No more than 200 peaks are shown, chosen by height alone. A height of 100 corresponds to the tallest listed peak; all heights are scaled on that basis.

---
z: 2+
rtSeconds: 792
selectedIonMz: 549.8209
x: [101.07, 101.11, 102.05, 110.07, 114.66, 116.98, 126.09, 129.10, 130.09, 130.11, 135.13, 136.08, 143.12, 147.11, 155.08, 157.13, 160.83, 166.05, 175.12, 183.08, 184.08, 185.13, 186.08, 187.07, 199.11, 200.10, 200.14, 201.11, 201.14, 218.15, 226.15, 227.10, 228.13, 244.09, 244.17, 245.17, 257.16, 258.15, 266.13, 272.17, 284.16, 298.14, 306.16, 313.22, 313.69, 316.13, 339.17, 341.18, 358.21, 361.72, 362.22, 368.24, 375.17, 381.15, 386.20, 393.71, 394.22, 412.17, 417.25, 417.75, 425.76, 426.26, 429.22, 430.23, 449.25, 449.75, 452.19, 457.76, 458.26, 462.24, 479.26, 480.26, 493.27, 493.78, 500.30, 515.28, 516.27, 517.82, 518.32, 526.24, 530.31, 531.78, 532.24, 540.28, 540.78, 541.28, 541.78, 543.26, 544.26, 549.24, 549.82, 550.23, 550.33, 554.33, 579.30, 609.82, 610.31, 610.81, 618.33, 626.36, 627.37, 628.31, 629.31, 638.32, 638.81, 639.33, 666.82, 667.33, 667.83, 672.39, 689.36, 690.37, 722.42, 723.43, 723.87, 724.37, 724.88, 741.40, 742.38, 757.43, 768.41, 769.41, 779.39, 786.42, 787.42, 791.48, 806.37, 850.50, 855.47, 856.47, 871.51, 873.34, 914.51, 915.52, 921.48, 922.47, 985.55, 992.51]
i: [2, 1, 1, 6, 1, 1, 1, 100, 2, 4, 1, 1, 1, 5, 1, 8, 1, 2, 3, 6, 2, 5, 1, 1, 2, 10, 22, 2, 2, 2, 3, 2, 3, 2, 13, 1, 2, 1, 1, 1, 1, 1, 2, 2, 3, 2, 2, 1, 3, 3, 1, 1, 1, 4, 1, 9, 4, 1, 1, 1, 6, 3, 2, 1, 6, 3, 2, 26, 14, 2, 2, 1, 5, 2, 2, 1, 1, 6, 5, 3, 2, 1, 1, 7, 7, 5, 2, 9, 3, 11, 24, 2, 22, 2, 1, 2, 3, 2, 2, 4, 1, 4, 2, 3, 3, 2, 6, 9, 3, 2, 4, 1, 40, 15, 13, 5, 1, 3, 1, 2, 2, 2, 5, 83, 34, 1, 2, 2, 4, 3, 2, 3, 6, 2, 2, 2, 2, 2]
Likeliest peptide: LAKPAM[Oxidation]LNPK [99%]
Chemical formula: C49H87N13O13S
Monoisotopic mass: 1097.6267 Da
Share of listed intensity explained: 67%
Backbone bonds with an ion: 8 of 9
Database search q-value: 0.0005
Protein: Probable inactive serine protease 37 (PRSS37, A4D1T9)
Protein positions: 105-114
Protein's organism: Homo sapiens
Observed mass: 1097.627 Da
Stretches of unproven order: M6-L7
What each peak is:
imm(K) 101.11
y1-H2O+ 129.10
y1-NH3+ 130.09
y1-H2O+ M+1 130.11
y1+ 147.11
a2+ 157.13
b2+ 185.13
y2-H2O+ 226.15
y2+ 244.17
y2+ M+1 245.17
b3+ 313.22
int(PAM[Oxidation]) 316.13
y3-NH3+ 341.18
y3+ 358.21
y7-CH4SO++ 361.72
y7-CH4SO++ M+1 362.22
int(M[Oxidation]LN) 375.17
y7++ 393.71
y7++ M+1 394.22
y8-CH4SO++ 425.76
y8-CH4SO++ M+1 426.26
int(PAM[Oxidation]L) 429.22
y8-NH3++ 449.25
y8-NH3++ M+1 449.75
y8++ 457.76
y8++ M+1 458.26
y9++ 493.27
precursor-CH4SO++ 517.82
precursor-CH4SO++ M+1 518.32
int(PAM[Oxidation]LN) 543.26
int(PAM[Oxidation]LN) M+1 544.26
precursor++ 549.82
precursor++ M+1 550.33
y5-CH4SO+ 554.33
y5+ 618.33
y6+ 689.36
y6+ M+1 690.37
y7-CH4SO+ 722.42
y7-CH4SO+ M+1 723.43
y7+ 786.42
y7+ M+1 787.42
b8-CH4SO+ 791.48
b8+ 855.47
b8+ M+1 856.47
y8+ 914.51
y8+ M+1 915.52
y9+ 985.55

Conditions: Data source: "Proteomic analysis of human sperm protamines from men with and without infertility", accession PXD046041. The specimen is from Homo sapiens. Recorded for this sample: material: sperm; extract: acid-extracted protamines, gel bands of protamine 1 and 2. Digested with trypsin. Instrument for these spectra: Orbitrap Fusion Lumos.